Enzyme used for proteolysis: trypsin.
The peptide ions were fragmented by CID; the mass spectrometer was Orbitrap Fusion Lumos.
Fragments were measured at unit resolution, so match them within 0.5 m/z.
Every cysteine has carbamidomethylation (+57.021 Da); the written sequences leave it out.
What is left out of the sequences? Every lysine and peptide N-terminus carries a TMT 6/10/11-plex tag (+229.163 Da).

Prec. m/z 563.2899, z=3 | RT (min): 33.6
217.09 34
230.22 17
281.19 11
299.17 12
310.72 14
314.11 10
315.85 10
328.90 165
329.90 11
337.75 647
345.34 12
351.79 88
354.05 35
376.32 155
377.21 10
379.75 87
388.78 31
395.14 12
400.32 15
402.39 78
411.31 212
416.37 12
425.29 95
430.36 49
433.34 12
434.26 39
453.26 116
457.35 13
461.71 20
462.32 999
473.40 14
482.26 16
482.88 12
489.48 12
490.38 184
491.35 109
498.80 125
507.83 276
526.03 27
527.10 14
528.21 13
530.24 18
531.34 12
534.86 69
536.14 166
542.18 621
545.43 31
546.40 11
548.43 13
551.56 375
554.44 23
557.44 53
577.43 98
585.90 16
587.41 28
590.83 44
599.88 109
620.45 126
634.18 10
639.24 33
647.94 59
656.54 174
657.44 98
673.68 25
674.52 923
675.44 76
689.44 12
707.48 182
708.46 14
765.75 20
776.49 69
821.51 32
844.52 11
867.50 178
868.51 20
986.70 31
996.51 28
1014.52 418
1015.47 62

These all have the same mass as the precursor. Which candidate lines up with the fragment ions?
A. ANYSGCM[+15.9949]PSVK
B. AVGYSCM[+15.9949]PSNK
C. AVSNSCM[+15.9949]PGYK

Answer: B

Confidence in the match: 99%
Labelled peaks: 337.75: y4(2+), 376.32: y1, 377.21: y1 isotope, 402.39: y5-18(2+), 411.31: y5(2+), 425.29: b6-18(2+), 434.26: b6(2+), 490.38: y2, 498.80: b7-18(2+), 507.83: b7(2+), 534.86: y7(2+), 577.43: y3, 590.83: b9-18(2+), 599.88: b9(2+), 620.45: b4, 647.94: b10-18(2+), 674.52: y4, 675.44: y4 isotope, 707.48: b5, 708.46: b5 isotope, 821.51: y5, 867.50: b6, 868.51: b6 isotope, 996.51: b7-18, 1014.52: b7, 1015.47: b7 isotope